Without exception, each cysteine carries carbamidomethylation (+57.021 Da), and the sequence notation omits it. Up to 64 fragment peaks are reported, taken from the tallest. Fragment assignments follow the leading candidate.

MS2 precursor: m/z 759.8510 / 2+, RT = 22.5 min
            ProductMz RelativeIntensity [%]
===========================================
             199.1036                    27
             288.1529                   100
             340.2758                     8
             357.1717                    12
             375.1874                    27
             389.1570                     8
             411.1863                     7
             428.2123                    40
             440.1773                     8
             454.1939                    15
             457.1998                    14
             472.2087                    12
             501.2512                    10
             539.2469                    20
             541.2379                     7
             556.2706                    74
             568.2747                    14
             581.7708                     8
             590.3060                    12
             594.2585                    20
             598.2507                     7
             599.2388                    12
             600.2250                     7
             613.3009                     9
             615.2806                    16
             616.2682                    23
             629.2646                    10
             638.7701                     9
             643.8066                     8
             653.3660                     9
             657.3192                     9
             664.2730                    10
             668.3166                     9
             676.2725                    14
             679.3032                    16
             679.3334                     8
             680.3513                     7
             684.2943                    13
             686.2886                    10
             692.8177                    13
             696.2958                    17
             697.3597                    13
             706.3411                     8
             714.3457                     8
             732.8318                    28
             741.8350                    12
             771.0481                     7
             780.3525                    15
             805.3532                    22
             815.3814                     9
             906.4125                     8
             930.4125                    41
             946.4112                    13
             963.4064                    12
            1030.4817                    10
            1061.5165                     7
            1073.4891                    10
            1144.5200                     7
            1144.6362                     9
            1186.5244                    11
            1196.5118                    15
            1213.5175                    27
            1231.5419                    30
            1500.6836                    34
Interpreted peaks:
ion	m/z
y3	288.1529
y4-H2O	357.1717
y4	375.1874
b4-NH3	411.1863
b4	428.2123
internal DVNQ	457.1998
y5-H2O	472.2087
b5-NH3	539.2469
b5	556.2706
b6	613.3009
y7-H2O	686.2886
b7	714.3457
y8	805.3532
b8	815.3814
y9	906.4125
b9	930.4125
y11-H2O	1073.4891
b11	1144.5200
b12-H2O	1213.5175
b12	1231.5419
Likeliest peptide: VDVNQGTTDVDSPTA
Reliability: secure
Formula: C61H99N17O28
Precursor error: +1.9 ppm
Share of listed intensity explained: 47%
Bond coverage: 8 of 14
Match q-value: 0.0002
Protein: TonB-dependent receptor (CCNA_00210, A0A0H3C4Q2)
Taxon: Caulobacter vibrioides
Specificity: one end was not made by the enzyme

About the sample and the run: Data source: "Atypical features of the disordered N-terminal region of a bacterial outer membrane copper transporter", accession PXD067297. Taxonomy: Caulobacter vibrioides NA1000. Sample details: strain: NA1000; medium: PYE. Digested with trypsin. Acquisition instrument: timsTOF Pro.